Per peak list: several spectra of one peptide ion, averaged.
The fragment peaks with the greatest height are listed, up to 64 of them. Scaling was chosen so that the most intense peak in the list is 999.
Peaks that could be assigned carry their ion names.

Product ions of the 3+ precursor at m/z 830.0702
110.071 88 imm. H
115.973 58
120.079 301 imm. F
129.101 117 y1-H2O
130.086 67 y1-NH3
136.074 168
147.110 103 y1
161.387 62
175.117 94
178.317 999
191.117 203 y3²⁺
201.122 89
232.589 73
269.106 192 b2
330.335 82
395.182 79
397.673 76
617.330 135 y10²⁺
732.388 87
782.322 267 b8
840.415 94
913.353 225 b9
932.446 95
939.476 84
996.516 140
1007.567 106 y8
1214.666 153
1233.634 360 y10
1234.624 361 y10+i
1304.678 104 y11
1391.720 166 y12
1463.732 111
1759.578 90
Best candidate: MHGGAQAEMIASAPEEIRDLFSK
Confidence: 0.90
Mods: none
Elemental formula: C106H170N30O35S2
Bond coverage: 9 of 22
From protein: DNA helicase IV (helD, P15038)
Location: 365-387
Taxon: Escherichia coli

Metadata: The sample derives from Escherichia coli. MS/MS fragmentation: HCD.